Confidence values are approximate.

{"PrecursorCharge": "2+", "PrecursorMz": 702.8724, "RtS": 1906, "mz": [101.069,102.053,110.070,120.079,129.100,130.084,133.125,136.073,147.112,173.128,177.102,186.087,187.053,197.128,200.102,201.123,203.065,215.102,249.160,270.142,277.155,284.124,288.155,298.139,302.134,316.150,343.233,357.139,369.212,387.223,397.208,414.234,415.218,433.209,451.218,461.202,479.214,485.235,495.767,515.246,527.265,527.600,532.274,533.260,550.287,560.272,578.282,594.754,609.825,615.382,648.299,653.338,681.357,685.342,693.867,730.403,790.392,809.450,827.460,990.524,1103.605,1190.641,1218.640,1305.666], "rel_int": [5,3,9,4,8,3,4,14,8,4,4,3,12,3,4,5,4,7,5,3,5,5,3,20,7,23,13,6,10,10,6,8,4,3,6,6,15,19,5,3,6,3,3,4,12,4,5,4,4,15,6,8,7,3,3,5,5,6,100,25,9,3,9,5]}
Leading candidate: VN[Deamidated]SLYPDGSKPVK, probability 0.99
Mods: deamidation on N2
Chemical formula: C63H101N15O21
Calculated mass: 1403.7296 Da
Error: +0.4 ppm
Backbone bonds with an ion: 9 of 12
Protein match: Transgelin (TAGLN, Q01995)
Precursor neutral mass: 1403.730 Da
Stretches of unproven order: G8-K10, P11-V12
Interpreted peaks:
y1-NH3	130.084
imm Y	136.073
y1	147.112
internal SL-CO	173.128
internal PV	197.128
internal SL	201.123
internal N[Deamidated]S	203.065
b2	215.102
internal LY-CO	249.160
internal LY	277.155
b3-H2O	284.124
internal N[Deamidated]SL-H2O	298.139
b3	302.134
internal N[Deamidated]SL	316.150
y3	343.233
internal PDGS	357.139
a4	387.223
b4-H2O	397.208
y8^2+	414.234
b4	415.218
internal N[Deamidated]SLY	479.214
internal PDGSK	485.235
y9^2+	495.767
a5	550.287
b5-H2O	560.272
b5	578.282
y6	615.382
y12^2+	653.338
precursor-H2O^2+	693.867
y7	730.403
y8-H2O	809.450
y8	827.460
y9	990.524
y10	1103.605
y11	1190.641
y12	1305.666

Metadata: Organism(s): Homo sapiens. The sample: strain: HCA2-hTert; material: primary fibroblasts; genotype: ATG5 knockout; treatment: heavy SILAC labeling (13C6 Arg, 13C6 Lys); time: 4 days of labeling; medium: SILAC MEM with 15% dialyzed FBS; setting: confluent quiescent culture; fraction: 3. Fragmentation = HCD.